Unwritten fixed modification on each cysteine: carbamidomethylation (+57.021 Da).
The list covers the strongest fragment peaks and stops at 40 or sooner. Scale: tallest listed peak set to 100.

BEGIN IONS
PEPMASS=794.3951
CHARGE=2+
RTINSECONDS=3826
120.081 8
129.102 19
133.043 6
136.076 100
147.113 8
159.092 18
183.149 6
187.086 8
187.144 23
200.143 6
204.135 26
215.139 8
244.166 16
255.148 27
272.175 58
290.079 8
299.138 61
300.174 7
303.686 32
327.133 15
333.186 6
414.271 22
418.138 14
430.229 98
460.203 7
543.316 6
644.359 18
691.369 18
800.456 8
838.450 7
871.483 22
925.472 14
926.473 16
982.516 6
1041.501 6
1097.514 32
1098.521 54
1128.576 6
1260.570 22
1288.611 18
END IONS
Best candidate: WICEQAGVTLPEGK - 0.99
PTMs: only the fixed ones
Chemical formula: C70H110N18O22S
Monoisotopic mass: 1586.7763 Da
Error: -0.4 ppm
Cleavages seen: 9 of 13
Organism: Streptococcus mutans
Measured neutral mass: 1586.776 Da
Residues the ladder does not order: W1-I2, E4-Q5, G7-V8, P11-E12
Labelled peaks: y(1) +K = 147.113 | y(2) +G = 204.135 | y(4) +PE = 430.229 | y(5) +L = 543.316 | y(6) +T = 644.359 | y(8) +GV = 800.456 | y(9) +A = 871.483 | y(11) +EQ = 1128.576 | y(12) +C = 1288.611 | b(2) +WI = 300.174 | b(3) +C = 460.203 | y(1)-H2O = 129.102 | y(10)-NH3 = 982.516 | a(2) = 272.175 | internal CEQ = 418.138 | imm. C(cam) = 133.043 | imm. W = 159.092

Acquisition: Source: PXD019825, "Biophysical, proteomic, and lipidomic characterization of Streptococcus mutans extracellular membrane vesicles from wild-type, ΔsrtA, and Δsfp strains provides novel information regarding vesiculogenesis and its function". The sample was taken from Streptococcus mutans serotype C. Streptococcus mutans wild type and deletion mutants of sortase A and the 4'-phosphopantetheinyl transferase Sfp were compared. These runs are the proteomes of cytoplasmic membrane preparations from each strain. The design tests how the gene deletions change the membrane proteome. Cleaved with trypsin. Spectra were acquired on Q Exactive HF.